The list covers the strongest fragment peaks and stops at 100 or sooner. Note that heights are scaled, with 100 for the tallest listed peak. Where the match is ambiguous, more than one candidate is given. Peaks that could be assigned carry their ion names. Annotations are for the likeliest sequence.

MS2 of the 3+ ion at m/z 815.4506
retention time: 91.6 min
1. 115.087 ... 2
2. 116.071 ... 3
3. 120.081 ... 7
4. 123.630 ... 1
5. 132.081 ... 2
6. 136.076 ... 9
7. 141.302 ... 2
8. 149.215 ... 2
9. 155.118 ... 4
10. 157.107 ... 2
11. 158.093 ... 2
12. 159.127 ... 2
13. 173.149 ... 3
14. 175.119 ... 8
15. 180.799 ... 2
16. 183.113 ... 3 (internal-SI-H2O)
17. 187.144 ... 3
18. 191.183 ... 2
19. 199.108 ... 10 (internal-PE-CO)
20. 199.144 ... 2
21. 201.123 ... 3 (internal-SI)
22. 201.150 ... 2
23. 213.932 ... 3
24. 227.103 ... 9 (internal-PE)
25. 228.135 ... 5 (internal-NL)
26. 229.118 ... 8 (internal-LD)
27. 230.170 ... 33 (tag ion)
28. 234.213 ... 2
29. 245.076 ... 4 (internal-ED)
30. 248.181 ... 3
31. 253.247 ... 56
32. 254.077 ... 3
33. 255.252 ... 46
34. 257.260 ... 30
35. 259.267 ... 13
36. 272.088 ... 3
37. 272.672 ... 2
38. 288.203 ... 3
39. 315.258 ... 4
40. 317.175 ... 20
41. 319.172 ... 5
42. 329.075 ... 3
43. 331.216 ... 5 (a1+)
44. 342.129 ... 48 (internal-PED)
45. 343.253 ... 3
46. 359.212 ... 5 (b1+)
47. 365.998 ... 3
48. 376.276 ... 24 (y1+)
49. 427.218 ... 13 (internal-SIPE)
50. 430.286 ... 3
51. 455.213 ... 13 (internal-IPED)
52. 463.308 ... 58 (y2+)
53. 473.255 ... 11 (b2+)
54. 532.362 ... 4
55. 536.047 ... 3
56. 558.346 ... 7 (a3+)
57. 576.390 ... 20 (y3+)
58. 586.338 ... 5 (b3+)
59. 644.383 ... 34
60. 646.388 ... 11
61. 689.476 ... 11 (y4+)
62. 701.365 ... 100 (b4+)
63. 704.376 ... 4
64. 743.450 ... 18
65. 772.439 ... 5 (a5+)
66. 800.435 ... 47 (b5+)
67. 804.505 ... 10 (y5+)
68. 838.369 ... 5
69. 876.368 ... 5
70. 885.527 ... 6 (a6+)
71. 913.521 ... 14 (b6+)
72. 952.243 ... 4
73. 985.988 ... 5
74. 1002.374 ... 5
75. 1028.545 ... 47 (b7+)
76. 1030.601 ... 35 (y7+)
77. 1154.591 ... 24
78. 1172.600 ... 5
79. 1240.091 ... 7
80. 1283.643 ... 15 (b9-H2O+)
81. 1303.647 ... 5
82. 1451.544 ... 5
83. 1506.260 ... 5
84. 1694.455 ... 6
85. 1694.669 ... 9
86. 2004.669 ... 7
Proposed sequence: [TMT6plex]-ENLDVIDWSIPEDLISK[TMT6plex]
Confidence in the match: 99%
Alternative assignments: n/a
Mods: a TMT 6/10/11-plex tag on the N-terminus and a TMT 6/10/11-plex tag on K17 | Elemental formula: C105[13C]8H180N22[15N]2O35 | Monoisotopic mass: 2443.3252 Da | Precursor mass error: +1.9 ppm | Intensity explained: 57% | Cleavages seen: 13 of 16 | From protein: NADPH-dependent aldo-keto reductase (KIW84_076560, A0A9D4W070) | Position in protein: 266-282 | Species: Pisum sativum | Order not shown by the fragments: W8-I10, P11-E12

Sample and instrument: The sample derives from Lathyrus oleraceus subsp. oleraceus. Experimental condition: material: seed protein isolate. The proteins had been digested by trypsin. Instrument = Q Exactive.